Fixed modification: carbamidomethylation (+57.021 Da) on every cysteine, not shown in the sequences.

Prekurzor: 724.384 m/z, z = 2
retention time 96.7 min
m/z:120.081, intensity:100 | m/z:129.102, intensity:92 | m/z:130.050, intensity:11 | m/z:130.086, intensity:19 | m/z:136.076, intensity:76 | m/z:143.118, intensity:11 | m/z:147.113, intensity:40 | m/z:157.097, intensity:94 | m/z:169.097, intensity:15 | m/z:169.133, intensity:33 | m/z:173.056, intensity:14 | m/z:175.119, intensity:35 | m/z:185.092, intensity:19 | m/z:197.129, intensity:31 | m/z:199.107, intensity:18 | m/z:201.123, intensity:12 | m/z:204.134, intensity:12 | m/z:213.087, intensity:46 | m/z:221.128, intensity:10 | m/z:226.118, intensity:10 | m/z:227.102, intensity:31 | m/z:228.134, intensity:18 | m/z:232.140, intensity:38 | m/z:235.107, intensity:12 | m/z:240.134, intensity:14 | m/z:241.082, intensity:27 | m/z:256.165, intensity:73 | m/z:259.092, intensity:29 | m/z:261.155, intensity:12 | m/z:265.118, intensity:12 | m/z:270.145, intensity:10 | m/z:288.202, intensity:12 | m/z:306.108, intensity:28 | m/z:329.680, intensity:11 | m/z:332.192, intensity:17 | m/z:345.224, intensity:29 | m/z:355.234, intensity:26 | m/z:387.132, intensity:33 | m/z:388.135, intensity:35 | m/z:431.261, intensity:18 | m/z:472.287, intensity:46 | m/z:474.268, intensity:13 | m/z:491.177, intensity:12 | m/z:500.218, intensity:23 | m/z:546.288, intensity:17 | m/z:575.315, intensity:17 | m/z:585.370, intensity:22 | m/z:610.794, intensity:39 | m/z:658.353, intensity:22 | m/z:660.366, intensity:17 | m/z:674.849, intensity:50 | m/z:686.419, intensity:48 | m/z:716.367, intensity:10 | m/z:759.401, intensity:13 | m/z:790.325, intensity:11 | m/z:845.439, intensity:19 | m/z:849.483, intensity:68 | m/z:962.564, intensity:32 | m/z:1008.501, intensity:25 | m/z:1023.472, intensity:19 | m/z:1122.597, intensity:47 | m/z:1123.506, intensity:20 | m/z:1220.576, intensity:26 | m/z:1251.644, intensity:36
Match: VPECLYTLPSLR, probability 0.99
Modified residues: only the fixed ones; Elemental formula: C65H106N16O19S; Intensity explained: 32%; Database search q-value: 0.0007; Protein match: Protein flightless-1 homolog (FLII, Q13045); Protein positions: 238-249; Order taken from the database: P9-S10
Fragment assignments: 175.119: y1; 288.202: y2; 472.287: y4; 585.370: y5; 686.419: y6; 849.483: y7; 962.564: y8; 1122.597: y9; 1251.644: y10; 674.849: y11^2; 197.129: b2; 169.133: a2; 387.132: internal PEC; 500.218: internal PECL; 136.076: imm. Y

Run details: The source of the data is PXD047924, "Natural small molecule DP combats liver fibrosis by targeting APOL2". Organism(s): Homo sapiens. Conditions of this sample: strain: LX-2; material: hepatic stellate cells (live-cell labeling); comparison: 20 µM DP-PT probe versus 20 µM DP-PT probe plus 100 µM DP. Peptides were generated by digestion with trypsin. Fragmentation by HCD; spectra measured on Q Exactive.